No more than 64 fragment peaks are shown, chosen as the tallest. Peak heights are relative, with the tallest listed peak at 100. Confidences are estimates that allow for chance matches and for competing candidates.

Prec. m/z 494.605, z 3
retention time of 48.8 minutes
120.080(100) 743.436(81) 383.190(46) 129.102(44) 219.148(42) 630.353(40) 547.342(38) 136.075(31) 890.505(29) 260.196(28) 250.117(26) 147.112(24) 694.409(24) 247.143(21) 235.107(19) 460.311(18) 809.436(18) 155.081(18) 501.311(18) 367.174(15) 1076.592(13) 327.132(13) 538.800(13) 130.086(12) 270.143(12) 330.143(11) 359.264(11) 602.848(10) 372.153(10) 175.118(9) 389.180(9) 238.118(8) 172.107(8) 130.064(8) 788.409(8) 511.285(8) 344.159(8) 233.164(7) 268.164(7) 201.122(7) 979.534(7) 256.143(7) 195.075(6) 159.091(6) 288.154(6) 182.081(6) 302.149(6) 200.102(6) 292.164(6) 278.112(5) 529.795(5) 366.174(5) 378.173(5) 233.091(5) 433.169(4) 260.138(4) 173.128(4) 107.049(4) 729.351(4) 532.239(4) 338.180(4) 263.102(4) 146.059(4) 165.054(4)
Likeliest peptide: NYKPGLDFSTVLK
Probability correct: 99%
Modifications: none; Elemental formula: C69H108N16O20; Theoretical neutral mass: 1480.7926 Da; Intensity explained: 57%; Bond coverage: 10 of 12; Neutral mass: 1480.793 Da; Residues whose order the peaks leave open: N1-Y2, G5-L6
Annotated peaks: y1 = 147.112, y2 = 260.196, y3 = 359.264, y4 = 460.311, y5 = 547.342, y6 = 694.409, y7 = 809.436, y9 = 979.534, y10 = 1076.592, y10++ = 538.800, y11++ = 602.848, b2 = 278.112, y1-H2O = 129.102, y1-NH3 = 130.086, y10-H2O++ = 529.795, b3-NH3 = 389.180, a2 = 250.117, PG internal = 155.081, TV-CO internal = 173.128, TV internal = 201.122, FS internal = 235.107, DF internal = 263.102, PGL internal = 268.164, STV-H2O internal = 270.143, STV internal = 288.154, YK internal = 292.164, PGLD internal = 383.190, F immonium = 120.080, Y immonium = 136.075

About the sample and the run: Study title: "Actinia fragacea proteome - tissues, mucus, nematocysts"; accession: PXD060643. Sample organism: Actinia fragacea. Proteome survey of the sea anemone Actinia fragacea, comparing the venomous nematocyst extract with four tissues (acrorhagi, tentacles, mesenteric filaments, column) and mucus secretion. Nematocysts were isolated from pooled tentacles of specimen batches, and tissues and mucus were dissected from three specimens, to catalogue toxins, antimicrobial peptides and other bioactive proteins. Sample conditions: extract: SDT buffer protein extract, trypsin digest. Peptides were generated by digestion with trypsin. The experiment used Q Exactive HF as its mass spectrometer.